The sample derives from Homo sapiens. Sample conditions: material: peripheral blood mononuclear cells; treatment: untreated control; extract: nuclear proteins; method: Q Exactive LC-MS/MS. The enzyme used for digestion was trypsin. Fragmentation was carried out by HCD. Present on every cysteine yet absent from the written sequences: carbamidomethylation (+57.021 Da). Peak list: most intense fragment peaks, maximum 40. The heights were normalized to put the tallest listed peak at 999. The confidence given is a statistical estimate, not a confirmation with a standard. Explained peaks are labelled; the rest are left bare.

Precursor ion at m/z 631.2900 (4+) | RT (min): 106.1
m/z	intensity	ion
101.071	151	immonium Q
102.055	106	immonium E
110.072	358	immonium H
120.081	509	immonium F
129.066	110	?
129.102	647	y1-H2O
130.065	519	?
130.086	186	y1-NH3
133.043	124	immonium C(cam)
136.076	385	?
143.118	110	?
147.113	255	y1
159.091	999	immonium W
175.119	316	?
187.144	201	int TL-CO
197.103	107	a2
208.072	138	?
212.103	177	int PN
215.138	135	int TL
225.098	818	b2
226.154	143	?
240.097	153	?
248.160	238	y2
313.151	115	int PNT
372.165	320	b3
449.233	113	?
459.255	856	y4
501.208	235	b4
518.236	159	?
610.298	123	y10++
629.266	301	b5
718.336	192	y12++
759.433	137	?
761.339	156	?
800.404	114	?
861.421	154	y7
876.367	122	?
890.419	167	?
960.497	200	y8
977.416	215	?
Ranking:
1) SHFEQWGTLTDCVVMRDPNTK isolated at M+1 (0.80)
2) SHFEQ(deam)WGTLTDCVVMRDPNTK (0.10)
The 1 Da shift has two readings: isotope or deamidation.
Neutral mass: 2521.131 Da (M+1 peak)